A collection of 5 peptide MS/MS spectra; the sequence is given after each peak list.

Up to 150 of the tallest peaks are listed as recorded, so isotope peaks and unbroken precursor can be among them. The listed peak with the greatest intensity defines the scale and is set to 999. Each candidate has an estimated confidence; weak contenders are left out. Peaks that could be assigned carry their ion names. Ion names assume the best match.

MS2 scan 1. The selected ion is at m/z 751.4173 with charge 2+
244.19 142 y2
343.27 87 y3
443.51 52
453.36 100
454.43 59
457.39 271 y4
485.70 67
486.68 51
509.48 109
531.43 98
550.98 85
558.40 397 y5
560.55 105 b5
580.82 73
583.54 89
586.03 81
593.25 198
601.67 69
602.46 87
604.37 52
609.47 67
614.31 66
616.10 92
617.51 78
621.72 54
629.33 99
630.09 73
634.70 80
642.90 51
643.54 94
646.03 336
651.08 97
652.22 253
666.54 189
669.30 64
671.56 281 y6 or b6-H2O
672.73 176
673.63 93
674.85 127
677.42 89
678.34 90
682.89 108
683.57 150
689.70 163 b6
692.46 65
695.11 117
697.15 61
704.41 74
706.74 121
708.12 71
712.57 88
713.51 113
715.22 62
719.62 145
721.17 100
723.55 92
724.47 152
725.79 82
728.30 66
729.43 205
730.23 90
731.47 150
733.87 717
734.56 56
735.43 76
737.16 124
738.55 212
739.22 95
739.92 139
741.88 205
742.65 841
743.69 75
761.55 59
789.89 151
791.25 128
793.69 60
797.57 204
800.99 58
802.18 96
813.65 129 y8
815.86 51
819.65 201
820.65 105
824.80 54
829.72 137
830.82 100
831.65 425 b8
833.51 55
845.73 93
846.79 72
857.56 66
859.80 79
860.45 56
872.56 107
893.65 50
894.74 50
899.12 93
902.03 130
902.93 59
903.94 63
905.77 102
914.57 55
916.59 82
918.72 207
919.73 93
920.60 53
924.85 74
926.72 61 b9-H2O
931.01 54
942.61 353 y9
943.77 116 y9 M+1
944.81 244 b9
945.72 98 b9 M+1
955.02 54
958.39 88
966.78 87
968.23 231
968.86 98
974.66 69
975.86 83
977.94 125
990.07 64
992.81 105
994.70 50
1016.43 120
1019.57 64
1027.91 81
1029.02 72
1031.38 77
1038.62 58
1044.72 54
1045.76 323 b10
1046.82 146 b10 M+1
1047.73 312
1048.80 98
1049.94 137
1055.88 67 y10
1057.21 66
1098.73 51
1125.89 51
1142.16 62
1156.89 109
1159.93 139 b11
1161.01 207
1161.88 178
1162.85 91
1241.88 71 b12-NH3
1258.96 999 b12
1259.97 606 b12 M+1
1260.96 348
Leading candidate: AVEFLEAALTNVPK, probability 0.99
Molecular formula: C69H112N16O21
Bond coverage: 8 of 13
Neutral mass: 1500.820 Da

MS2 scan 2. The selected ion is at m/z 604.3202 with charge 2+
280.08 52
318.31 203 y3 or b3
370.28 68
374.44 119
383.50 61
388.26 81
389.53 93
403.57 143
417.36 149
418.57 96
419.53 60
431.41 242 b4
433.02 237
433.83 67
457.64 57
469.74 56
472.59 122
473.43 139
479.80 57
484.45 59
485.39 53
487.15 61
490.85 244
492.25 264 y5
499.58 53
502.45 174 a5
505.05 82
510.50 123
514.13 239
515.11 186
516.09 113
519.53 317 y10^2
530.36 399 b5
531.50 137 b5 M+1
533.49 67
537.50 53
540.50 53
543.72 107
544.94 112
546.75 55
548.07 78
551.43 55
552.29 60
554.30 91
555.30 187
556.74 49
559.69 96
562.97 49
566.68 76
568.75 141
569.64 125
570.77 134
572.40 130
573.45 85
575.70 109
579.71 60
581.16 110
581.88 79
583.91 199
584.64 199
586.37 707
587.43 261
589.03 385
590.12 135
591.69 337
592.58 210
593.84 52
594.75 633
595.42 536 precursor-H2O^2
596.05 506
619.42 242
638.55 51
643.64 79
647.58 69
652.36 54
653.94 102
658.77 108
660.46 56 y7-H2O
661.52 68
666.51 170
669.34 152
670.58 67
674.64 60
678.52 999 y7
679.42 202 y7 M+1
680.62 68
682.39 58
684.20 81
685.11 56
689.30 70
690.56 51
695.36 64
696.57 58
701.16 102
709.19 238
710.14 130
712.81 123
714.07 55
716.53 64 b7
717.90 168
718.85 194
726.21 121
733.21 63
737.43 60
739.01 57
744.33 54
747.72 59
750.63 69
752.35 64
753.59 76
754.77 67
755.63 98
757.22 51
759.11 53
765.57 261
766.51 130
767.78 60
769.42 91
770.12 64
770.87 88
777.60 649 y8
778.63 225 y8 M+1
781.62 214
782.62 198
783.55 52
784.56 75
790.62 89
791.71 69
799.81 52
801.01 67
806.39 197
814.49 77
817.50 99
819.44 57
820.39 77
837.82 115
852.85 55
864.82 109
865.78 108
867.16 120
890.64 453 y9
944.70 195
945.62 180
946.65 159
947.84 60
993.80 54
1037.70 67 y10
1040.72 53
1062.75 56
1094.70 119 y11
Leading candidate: IGFLVADSSGNK, probability 0.99
Molecular formula: C53H86N14O18
Bond coverage: 6 of 11
Neutral mass: 1206.626 Da

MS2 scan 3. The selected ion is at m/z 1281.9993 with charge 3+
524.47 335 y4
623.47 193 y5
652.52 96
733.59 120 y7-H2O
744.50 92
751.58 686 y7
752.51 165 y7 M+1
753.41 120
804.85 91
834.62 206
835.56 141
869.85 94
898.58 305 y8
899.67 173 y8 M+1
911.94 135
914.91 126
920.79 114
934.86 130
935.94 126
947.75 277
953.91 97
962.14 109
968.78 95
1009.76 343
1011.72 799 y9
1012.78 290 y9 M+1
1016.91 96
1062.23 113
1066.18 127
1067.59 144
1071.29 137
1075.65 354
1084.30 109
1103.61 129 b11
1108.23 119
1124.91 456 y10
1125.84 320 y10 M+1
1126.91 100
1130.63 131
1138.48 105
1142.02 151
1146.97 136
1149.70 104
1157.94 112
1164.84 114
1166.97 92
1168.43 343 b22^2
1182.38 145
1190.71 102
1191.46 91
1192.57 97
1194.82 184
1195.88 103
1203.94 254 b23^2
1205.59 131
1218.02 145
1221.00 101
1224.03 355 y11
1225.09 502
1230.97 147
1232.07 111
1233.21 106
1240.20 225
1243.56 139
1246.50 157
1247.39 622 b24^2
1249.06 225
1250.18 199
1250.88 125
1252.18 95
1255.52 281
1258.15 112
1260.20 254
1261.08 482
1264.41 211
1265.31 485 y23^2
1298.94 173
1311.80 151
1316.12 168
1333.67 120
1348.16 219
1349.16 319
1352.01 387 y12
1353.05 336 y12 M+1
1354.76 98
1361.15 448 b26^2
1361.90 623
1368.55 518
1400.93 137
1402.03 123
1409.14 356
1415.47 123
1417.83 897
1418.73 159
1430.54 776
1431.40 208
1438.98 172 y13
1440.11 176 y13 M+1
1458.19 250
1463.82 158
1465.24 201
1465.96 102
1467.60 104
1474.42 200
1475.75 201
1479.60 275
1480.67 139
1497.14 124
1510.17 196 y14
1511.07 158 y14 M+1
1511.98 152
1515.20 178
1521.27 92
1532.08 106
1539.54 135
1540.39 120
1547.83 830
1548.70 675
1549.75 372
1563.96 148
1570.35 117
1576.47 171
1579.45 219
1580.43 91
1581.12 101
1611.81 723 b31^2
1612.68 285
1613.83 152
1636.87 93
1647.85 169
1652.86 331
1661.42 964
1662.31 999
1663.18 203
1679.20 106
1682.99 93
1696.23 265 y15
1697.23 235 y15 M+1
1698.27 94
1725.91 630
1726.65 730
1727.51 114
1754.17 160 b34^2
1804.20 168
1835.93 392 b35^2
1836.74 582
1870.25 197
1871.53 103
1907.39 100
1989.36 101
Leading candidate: EGGLDYLGNPSLVHAQSILAIWASQVILM(ox)GAVEGYR, probability 0.90
Molecular formula: C173H271N45O52S
Bond coverage: 15 of 35
Neutral mass: 3842.976 Da

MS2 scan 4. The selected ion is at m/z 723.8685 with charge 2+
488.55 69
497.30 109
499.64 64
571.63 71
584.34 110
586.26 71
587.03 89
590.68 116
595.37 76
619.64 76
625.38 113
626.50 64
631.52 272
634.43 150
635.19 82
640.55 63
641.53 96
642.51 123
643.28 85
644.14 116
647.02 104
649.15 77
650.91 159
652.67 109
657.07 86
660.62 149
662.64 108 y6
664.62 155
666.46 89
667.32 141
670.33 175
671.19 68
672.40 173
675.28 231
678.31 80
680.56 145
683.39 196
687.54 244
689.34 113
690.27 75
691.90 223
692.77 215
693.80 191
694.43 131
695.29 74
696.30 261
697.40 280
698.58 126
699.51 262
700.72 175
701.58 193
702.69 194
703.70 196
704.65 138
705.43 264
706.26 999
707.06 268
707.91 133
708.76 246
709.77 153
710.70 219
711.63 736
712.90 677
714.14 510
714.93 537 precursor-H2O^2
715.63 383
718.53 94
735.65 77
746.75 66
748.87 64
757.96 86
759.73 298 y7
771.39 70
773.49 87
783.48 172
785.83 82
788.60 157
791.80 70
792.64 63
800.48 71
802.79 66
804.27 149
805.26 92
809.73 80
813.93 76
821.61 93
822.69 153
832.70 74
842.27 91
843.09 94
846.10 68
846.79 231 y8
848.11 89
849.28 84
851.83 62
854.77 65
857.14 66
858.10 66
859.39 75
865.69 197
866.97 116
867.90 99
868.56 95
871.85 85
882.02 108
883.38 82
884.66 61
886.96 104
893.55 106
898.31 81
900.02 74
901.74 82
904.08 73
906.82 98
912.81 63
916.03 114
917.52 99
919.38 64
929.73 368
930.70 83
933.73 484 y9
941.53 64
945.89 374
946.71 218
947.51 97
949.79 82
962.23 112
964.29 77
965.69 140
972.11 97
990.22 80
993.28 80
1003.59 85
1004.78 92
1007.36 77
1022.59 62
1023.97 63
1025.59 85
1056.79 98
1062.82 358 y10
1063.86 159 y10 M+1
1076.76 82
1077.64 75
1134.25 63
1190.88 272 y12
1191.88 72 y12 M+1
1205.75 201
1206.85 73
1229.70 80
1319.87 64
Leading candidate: NAAGAESSPMTVIAK, probability 0.95
Molecular formula: C60H103N17O22S
Bond coverage: 6 of 14
Neutral mass: 1445.722 Da

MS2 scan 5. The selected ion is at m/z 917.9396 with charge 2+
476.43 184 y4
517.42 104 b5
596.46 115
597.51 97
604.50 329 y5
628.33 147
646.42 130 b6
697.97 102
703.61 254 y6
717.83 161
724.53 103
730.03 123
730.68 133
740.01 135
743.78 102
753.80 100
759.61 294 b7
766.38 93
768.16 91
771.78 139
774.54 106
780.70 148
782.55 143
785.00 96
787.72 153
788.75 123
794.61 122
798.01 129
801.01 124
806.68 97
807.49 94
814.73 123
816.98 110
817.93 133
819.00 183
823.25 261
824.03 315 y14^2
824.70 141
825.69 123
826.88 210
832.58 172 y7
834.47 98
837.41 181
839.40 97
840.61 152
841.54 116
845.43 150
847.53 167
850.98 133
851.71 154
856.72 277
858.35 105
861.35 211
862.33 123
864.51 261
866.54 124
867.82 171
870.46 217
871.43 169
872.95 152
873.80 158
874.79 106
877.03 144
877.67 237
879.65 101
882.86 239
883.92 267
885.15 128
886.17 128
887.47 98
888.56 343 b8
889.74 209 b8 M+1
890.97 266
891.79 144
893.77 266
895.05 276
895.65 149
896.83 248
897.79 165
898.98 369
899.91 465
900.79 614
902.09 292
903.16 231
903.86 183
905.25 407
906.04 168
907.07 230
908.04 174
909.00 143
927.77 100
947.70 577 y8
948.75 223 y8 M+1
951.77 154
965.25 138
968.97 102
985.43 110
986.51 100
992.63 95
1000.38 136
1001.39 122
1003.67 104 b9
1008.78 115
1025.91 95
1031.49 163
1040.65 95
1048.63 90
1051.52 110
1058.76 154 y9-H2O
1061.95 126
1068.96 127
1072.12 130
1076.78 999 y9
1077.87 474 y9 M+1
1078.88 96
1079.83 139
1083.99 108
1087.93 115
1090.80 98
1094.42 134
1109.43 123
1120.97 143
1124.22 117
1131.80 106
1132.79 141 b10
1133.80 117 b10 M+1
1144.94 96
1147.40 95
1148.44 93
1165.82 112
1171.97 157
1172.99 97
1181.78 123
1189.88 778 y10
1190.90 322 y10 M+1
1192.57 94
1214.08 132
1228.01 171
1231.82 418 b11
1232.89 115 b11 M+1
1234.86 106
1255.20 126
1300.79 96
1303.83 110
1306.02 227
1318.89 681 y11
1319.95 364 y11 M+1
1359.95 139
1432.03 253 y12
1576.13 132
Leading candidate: GMSQLELEDEVQTDLK, probability 0.99
Molecular formula: C76H127N19O31S
Bond coverage: 10 of 15
Neutral mass: 1833.865 Da

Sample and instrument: Material from Selaginella moellendorffii was analysed. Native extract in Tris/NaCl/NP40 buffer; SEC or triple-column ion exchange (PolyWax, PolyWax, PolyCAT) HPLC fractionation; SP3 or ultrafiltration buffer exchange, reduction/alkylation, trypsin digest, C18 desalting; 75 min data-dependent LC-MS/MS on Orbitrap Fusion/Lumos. Enzyme used for proteolysis: trypsin. The spectra were recorded on Orbitrap Fusion Lumos. Fragment masses are of low resolution, good to about 0.5 m/z.